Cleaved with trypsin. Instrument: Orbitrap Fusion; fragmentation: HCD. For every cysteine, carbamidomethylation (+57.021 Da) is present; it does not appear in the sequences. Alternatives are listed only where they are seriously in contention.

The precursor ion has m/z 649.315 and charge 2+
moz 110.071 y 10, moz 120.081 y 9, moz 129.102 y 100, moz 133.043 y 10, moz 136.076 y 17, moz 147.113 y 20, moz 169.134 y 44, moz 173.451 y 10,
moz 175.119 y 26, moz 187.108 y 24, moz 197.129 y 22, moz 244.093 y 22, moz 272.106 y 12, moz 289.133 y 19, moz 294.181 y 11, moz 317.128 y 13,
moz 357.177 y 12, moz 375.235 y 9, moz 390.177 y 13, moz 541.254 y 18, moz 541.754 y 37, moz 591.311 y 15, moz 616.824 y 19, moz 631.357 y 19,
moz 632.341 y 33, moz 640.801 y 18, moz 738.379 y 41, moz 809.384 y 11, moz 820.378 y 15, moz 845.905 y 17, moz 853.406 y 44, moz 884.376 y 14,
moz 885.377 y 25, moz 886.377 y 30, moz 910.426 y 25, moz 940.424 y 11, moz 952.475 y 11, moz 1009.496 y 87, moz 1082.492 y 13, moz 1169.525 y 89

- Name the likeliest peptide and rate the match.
  KCGVDFSEISR (prob. 0.99)

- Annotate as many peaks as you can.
  y_10 (1169.525) | y_9 (1009.496) | y_7 (853.406) | y_6 (738.379) | y_1 (175.119) | b_2 (289.133) | precursor-NH3(2+) (640.801) | y_5 (591.311) | int(CGV) (317.128) | b_2-NH3 (272.106) | y_8 (952.475) | immonium C(cam) (133.043) | y_3 (375.235) | immonium F (120.081)

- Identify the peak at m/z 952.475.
  The annotation at m/z 952.475 is y_8, which stands for the last 8 residues (VDFSEISR), charge 1+.